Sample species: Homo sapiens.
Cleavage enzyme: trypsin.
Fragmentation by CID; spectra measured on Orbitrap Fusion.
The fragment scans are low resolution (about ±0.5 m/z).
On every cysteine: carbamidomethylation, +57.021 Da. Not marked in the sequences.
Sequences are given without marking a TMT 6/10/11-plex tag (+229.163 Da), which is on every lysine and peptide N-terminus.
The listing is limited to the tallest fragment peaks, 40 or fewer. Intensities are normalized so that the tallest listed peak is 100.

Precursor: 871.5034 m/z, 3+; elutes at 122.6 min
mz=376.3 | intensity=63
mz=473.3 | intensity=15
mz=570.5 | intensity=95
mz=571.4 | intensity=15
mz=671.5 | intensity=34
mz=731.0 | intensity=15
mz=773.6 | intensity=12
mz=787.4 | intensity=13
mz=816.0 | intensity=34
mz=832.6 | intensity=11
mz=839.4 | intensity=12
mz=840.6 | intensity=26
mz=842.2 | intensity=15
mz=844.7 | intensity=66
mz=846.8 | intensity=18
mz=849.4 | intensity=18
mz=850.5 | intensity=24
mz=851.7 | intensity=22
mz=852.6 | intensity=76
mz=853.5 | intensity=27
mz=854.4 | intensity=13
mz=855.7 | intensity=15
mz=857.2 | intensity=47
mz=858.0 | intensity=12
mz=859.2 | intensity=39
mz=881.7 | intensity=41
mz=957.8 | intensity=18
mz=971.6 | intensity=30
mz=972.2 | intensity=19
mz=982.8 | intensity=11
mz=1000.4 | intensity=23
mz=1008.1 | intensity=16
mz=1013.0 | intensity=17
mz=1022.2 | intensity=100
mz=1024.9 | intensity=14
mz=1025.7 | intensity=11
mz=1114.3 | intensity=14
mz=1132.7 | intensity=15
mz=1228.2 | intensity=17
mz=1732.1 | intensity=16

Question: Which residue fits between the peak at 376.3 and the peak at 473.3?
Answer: The residue mass of proline (P) is 97.1, which matches the gap of 97.0.

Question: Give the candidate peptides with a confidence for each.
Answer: RPPTPAPWPSSGLGTPLTPPK
Confidence: 99%

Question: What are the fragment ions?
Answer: 1022.2 = b18(2+), 570.5 = y3, 376.3 = y1, 881.7 = y6, 816.0 = b14(2+), 671.5 = y4, 971.6 = b17(2+), 957.8 = y17-H2O(2+), 1013.0 = b18-H2O(2+), 1732.1 = b15, 1008.1 = y18-H2O(2+), 1132.7 = b8, 731.0 = b12(2+), 571.4 = y3 iso1, 473.3 = y2, 1114.3 = y20(2+), 787.4 = b13(2+), 982.8 = y7

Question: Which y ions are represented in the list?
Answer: y1, y2, y3, y4, y6, y7 and y20.

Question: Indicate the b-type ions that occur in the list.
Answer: b8, b12, b13, b14, b15, b17 and b18.

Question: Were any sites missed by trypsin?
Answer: There are none.

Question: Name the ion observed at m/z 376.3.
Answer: The peak at m/z 376.3 is the ion y1, which here means the last residue (K), charge 1+.